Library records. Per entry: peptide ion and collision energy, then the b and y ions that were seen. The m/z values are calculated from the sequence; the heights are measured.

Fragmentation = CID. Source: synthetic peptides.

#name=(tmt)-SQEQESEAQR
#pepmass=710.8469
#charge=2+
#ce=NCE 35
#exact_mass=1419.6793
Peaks
303.178 ... 3 = y2 | 317.202 ... 12 = b1 | 374.215 ... 52 = y3 | 424.199 ... 1 = y7^2 | 445.261 ... 18 = b2 | 503.257 ... 4 = y4 | 574.303 ... 44 = b3 | 590.289 ... 79 = y5 | 719.332 ... 6 = y6 | 831.405 ... 100 = b5 |
847.390 ... 45 = y7 | 918.437 ... 25 = b6 | 976.433 ... 20 = y8 | 1047.479 ... 97 = b7 | 1104.492 ... 22 = y9 | 1118.516 ... 34 = b8 | 1246.575 ... 40 = b9
$$$$

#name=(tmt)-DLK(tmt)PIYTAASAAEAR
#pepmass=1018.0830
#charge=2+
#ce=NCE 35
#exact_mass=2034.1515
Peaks
345.197 ... 4 = b1 | 458.281 ... 2 = b2 | 604.305 ... 1 = y6 | 645.397 ... 2 = b7^2 | 675.342 ... 2 = y7 | 680.916 ... 3 = b8^2 | 716.434 ... 7 = b9^2 | 746.379 ... 3 = y8 | 759.950 ... 5 = b10^2 | 789.446 ... 7 = y13^2 |
795.469 ... 3 = b11^2 | 815.539 ... 30 = b3 | 830.987 ... 4 = b12^2 | 845.988 ... 100 = y14^2 | 847.427 ... 13 = y9 | 895.509 ... 7 = b13^2 | 912.592 ... 1 = b4 | 931.027 ... 4 = b14^2 | 1010.490 ... 2 = y10 | 1025.676 ... 2 = b5 |
1123.574 ... 2 = y11 | 1188.739 ... 3 = b6 | 1220.627 ... 66 = y12 | 1289.787 ... 2 = b7 | 1360.824 ... 2 = b8 | 1431.861 ... 2 = b9 | 1518.893 ... 1 = b10 | 1577.885 ... 4 = y13 | 1660.967 ... 1 = b12 | 1690.969 ... 4 = y14 |
1790.010 ... 6 = b13 | 1861.047 ... 3 = b14
$$$$

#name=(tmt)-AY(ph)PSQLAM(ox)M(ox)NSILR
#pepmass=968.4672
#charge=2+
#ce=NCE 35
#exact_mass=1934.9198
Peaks
288.203 ... 2 = y2 | 301.207 ... 6 = b1 | 401.287 ... 2 = y3 | 484.239 ... 2 = y8^2 | 488.319 ... 7 = y4 | 544.237 ... 33 = b2 | 602.362 ... 8 = y5 | 648.326 ... 1 = y11^2 | 728.322 ... 3 = b4 | 749.397 ... 5 = y6 |
818.367 ... 4 = y13^2 | 856.380 ... 17 = b5 | 896.433 ... 100 = y7 | 969.464 ... 2 = b6 | 1040.502 ... 20 = b7 | 1080.554 ... 11 = y9 | 1187.537 ... 6 = b8 | 1208.613 ... 2 = y10 | 1295.645 ... 1 = y11 | 1334.572 ... 2 = b9 |
1392.697 ... 22 = y12 | 1448.615 ... 3 = b10 | 1635.727 ... 5 = y13 | 1648.731 ... 2 = b12 | 1761.815 ... 7 = b13
$$$$